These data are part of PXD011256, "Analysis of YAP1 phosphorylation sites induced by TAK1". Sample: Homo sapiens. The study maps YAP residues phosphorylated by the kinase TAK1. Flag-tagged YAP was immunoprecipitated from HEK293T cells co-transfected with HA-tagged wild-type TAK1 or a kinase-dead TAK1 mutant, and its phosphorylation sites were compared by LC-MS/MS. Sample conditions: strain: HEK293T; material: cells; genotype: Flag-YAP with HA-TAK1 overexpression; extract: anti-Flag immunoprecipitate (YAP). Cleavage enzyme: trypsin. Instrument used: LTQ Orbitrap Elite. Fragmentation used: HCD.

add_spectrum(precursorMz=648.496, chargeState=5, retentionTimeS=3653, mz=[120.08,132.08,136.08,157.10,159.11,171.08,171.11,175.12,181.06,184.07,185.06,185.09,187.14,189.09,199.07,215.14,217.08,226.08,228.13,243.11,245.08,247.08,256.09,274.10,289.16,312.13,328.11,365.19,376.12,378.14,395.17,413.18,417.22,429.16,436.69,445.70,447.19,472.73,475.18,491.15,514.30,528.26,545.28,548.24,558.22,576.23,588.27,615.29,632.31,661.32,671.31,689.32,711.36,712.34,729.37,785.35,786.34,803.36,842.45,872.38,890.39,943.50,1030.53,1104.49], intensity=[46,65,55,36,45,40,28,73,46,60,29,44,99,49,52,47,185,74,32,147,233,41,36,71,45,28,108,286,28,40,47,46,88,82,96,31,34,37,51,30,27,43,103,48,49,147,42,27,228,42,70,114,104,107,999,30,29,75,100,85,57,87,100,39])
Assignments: 175.12 (y1 +R), 289.16 (y2 +N), 417.22 (y3 +Q), 545.28 (y4 +Q), 632.31 (y5 +S), 729.37 (y6 +P), 365.19 (y6 2+), 842.45 (y7 +L), 943.50 (y8 +T), 1030.53 (y9 +S), 429.16 (b4), 576.23 (b5 +F), 689.32 (b6 +L), 803.36 (b7 +N), 890.39 (b8 +S), 1104.49 (b10 +VD), 528.26 (y4-NH3), 615.29 (y5-NH3), 711.36 (y6-H2O), 712.34 (y6-NH3), 558.22 (b5-H2O), 671.31 (b6-H2O), 785.35 (b7-H2O), 786.34 (b7-NH3), 872.38 (b8-H2O), 171.11 (a2), 548.24 (a5), 661.32 (a6), 157.10 (internal PS-CO), 171.08 (internal ST-H2O), 185.09 (internal PS), 187.14 (internal TI-CO), 189.09 (internal ST), 199.07 (internal DT-H2O), 215.14 (internal TI), 217.08 (internal DT), 228.13 (internal LN), 243.11 (internal NQ), 245.08 (internal DE), 247.08 (internal MD), 256.09 (internal DTG-H2O), 274.10 (internal DTG), 328.11 (internal PDD), 376.12 (internal DEM), 475.18 (internal PDDF), 491.15 (internal DEMD), 588.27 (internal PDDFL), 120.08 (imm. F)
Peptide candidates:
  TPDDFLNSVDEMDTGDTINQSTLPSQQNR 98%
PTMs: none | Molecular formula: C132H208N38O55S | Theoretical neutral mass: 3237.4368 Da | Bond coverage: 15 of 28 | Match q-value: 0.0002 | Residues the ladder does not order: T1-D4, V9-D10, E11-Q20